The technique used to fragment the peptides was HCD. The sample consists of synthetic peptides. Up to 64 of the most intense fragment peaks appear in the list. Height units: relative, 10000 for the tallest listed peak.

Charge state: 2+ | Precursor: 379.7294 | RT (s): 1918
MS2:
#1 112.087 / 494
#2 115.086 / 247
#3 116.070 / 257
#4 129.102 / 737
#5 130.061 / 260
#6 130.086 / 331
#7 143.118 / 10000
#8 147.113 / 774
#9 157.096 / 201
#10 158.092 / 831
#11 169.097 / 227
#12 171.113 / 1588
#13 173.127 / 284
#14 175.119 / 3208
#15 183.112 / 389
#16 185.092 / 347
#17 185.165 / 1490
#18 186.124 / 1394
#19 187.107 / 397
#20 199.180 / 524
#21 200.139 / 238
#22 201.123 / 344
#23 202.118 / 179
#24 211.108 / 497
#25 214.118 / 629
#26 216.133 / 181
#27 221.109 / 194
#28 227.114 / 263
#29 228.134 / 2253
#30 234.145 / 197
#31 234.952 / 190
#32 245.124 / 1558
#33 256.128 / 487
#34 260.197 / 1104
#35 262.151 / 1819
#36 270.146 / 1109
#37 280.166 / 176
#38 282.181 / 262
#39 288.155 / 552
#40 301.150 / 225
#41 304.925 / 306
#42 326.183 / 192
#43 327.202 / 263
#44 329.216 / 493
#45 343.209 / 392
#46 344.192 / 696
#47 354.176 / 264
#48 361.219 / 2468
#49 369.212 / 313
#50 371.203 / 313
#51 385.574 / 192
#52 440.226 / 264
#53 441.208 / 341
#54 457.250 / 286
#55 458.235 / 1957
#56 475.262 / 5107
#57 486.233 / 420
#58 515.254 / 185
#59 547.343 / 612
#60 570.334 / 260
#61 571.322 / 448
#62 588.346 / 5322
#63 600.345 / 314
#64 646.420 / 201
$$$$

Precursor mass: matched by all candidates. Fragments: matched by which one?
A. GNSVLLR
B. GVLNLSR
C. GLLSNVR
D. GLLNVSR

D, that is, GLLNVSR. The number of matched b and y ions is 1 for A, 3 for B, 4 for C and 6 for D.

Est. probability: 99%
Fragment ions: 175.119 [y1], 262.151 [y2], 361.219 [y3], 475.262 [y4], 588.346 [y5], 171.113 [b2], 158.092 [y1-NH3], 245.124 [y2-NH3], 343.209 [y3-H2O], 344.192 [y3-NH3], 457.250 [y4-H2O], 458.235 [y4-NH3], 570.334 [y5-H2O], 571.322 [y5-NH3], 143.118 [a2], 169.097 [internal VS-H2O], 186.124 [internal NV-CO], 187.107 [internal VS], 200.139 [internal LN-CO], 214.118 [internal NV], 228.134 [internal LN], 301.150 [internal NVS], 327.202 [internal LNV], 112.087 [R-NH3 immonium]